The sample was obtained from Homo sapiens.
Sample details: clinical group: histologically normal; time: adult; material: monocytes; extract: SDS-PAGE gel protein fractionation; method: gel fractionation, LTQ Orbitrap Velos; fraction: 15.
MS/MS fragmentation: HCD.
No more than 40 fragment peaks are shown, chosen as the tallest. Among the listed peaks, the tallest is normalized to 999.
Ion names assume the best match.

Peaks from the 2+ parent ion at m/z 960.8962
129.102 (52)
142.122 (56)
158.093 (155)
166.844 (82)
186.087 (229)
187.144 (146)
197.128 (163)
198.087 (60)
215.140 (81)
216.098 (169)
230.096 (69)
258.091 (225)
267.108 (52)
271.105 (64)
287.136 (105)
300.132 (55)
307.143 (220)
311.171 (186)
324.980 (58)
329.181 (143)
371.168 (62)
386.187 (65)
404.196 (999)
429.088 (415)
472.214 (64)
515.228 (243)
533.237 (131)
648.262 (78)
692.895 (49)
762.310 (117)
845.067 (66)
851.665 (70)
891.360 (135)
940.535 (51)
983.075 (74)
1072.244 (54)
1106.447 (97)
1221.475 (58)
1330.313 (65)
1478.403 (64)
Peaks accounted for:
  307.14 y2 +C(cam)K
  404.20 y3 +P
  533.24 y4 +E
  648.26 y5 +D
  762.31 y6 +N
  891.36 y7 +E
  1106.45 y9 +SQ
  1221.48 y10 +D
  215.14 b2 +LT
  329.18 b3 +N
  129.10 y1-H2O
  386.19 y3-H2O
  515.23 y4-H2O
  197.13 b2-H2O
  311.17 b3-H2O
  187.14 a2
  158.09 int NA-CO
  186.09 int NA
  198.09 int TN-H2O
  216.10 int TN
  230.10 int PC(cam)-CO
  258.09 int PC(cam)
  287.14 int TNA
  300.13 int NAN
  371.17 int NANA
Proposed sequence: LTNANADDSQENDEPC(cam)K (very high, 99%)
Formula: C74H117N23O35S
Mass error: -1.3 ppm
Matched intensity: 76%
Bond coverage: 10 of 16
Protein match: Complement C5 (C5, P01031)
Species: Homo sapiens
Precursor neutral mass: 1919.778 Da
Order not fixed by the main ion series: L1-T2, A4-D7, S9-Q10, C16-K17